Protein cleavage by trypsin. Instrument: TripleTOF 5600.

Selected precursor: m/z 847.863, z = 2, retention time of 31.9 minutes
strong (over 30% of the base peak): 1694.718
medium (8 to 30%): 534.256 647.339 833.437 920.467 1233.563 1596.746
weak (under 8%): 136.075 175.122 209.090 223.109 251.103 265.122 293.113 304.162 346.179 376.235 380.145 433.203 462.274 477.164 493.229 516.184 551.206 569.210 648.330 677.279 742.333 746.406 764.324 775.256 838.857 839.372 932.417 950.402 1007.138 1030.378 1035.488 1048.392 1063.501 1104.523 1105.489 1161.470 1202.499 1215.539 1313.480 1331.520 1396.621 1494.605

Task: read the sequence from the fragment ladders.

Precursor m/z 847.863, charge 2+, neutral mass 1693.711 Da.

y ions: C-terminus first, starting mass water plus a proton (19.018):
y1 175.122: +156.104 = R
y2 304.162: +129.040 = E
y3 433.203: +129.041 = E
y4 534.256: +101.053 = T
y5 647.339: +113.083 = L/I
y6 746.406: +99.067 = V
y7 833.437: +87.031 = S
y8 920.467: +87.030 = S
y9 1035.488: +115.021 = D
y10 1202.499: +167.011 = S(+79.97)
y12 1494.605: +292.106 = possibly E + Y (order not shown)
Step from the final y ion to the whole peptide (MH+): 200.11 = possibly L/I + S, or T + V (order not shown)

Beginning at a proton (1.007), read the b ions from the N-terminus:
b(n) 493.229: +492.222 = an open gap
b(n) 775.256: +282.027 = an open gap
b(n) 1048.392: +273.136 = an open gap
b(n) 1161.470: +113.078 = L/I

So far the sequence reads [200.11][292.106]S[Phospho]DSSVLTEER, with masses in place of the unread parts. L is written for L/I.

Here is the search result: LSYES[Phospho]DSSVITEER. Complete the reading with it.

The gap of 200.11 is LS, calculated 200.116.
The gap of 292.106 is YE, calculated 292.106.
The whole peptide comes to 1693.708 Da, against 1693.711 measured.

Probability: 0.99
Fragment annotation:
| m/z | ion |
|---|---|
| 175.122 | y1 |
| 304.162 | y2 |
| 433.203 | y3 |
| 534.256 | y4 |
| 647.339 | y5 |
| 746.406 | y6 |
| 833.437 | y7 |
| 920.467 | y8 |
| 1035.488 | y9 |
| 1202.499 | y10 |
| 1331.520 | y11 |
| 1494.605 | y12 |
| 493.229 | b4 |
| 775.256 | b6 |
| 1048.392 | b9 |
| 1161.470 | b10 |
| 1104.523 | y10-H3PO4 |
| 1233.563 | y11-H3PO4 |
| 1396.621 | y12-H3PO4 |
| 742.333 | y13-H3PO4 2+ |
| 346.179 | b3-H2O |
| 677.279 | b6-H3PO4 |
| 764.324 | b7-H3PO4 |
| 950.402 | b9-H3PO4 |
| 1030.378 | b9-H2O |
| 1063.501 | b10-H3PO4 |
| 838.857 | parent-H2O 2+ |
| 1694.718 | parent |
| 223.109 | int SY-CO |
| 251.103 | int SY |
| 293.113 | int YE |
| 380.145 | int SYE |
| 136.075 | Imm-Y |